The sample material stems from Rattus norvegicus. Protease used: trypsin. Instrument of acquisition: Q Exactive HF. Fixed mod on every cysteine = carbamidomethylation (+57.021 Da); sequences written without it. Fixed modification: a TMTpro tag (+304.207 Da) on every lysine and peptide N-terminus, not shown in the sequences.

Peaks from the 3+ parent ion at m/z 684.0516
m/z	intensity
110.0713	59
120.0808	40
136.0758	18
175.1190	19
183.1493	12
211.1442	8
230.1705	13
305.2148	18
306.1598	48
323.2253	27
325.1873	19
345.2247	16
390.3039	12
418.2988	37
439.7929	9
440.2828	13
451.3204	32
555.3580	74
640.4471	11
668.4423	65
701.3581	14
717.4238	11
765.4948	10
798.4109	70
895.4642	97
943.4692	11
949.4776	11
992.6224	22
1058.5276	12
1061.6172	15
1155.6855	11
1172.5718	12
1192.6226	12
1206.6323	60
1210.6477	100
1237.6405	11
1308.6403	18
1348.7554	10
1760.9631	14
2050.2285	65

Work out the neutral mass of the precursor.
The calculation (m/z − 1.00728) × 3 returns 2049.133 Da.

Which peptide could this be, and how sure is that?
IHLPLNYPPGSPDLGR
Match probability: 99%

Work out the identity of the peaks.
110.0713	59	immonium H
120.0808	40	none
136.0758	18	immonium Y
175.1190	19	y1
183.1493	12	internal-LP-CO
211.1442	8	internal-LP
230.1705	13	none
305.2148	18	whole tag
306.1598	48	none
323.2253	27	none
325.1873	19	internal-PLN
345.2247	16	y3
390.3039	12	a1
418.2988	37	b1
439.7929	9	b5^2+
440.2828	13	none
451.3204	32	none
555.3580	74	b2
640.4471	11	a3
668.4423	65	b3
701.3581	14	y7
717.4238	11	none
765.4948	10	b4
798.4109	70	y8
895.4642	97	y9
943.4692	11	none
949.4776	11	none
992.6224	22	b6
1058.5276	12	y10
1061.6172	15	none
1155.6855	11	b7
1172.5718	12	y11
1192.6226	12	none
1206.6323	60	none
1210.6477	100	none
1237.6405	11	none
1308.6403	18	none
1348.7554	10	none
1760.9631	14	none
2050.2285	65	none